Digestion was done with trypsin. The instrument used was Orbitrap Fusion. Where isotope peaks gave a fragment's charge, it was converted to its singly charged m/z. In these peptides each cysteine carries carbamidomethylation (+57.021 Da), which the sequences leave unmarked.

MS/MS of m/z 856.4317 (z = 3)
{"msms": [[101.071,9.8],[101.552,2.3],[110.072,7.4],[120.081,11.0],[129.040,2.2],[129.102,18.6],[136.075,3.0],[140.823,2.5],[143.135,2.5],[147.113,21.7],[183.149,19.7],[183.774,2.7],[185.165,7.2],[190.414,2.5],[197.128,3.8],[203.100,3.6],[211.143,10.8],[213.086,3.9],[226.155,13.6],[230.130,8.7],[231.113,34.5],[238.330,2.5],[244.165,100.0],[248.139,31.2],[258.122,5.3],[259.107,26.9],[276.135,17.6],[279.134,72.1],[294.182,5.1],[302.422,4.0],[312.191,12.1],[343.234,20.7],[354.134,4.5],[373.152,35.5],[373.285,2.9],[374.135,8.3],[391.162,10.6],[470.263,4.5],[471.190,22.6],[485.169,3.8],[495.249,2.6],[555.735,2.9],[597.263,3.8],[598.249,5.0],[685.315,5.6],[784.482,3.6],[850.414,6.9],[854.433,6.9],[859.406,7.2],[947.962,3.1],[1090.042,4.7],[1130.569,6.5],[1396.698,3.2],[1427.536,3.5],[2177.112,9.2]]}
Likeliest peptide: QFDPLTGTPLTHEACDQLTVVPK
Confidence: 90%
Elemental formula: C113H179N29O37S; Mass error: -0.2 ppm; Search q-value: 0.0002
Fragment annotation:
| m/z | ion |
|---|---|
| 147.113 | y(1) |
| 244.165 | y(2) |
| 343.234 | y(3) |
| 784.482 | y(7) |
| 1130.569 | y(10) |
| 1396.698 | y(12) |
| 854.433 | y(15) 2+ |
| 2177.112 | y(20) |
| 276.135 | b(2) |
| 391.162 | b(3) |
| 129.102 | y(1)-H2O |
| 226.155 | y(2)-H2O |
| 258.122 | b(2)-H2O |
| 259.107 | b(2)-NH3 |
| 373.152 | b(3)-H2O |
| 374.135 | b(3)-NH3 |
| 471.190 | b(4)-NH3 |
| 685.315 | b(6)-NH3 |
| 101.071 | a(1) |
| 248.139 | a(2) |
| 850.414 | precursor-H2O 3+ |
| 183.149 | internal PL-CO |
| 197.128 | internal VP |
| 211.143 | internal PL |
| 213.086 | internal DP |
| 294.182 | internal PLT-H2O |
| 312.191 | internal PLT |
| 470.263 | internal PLTGT |
| 110.072 | imm(H) |
| 120.081 | imm(F) |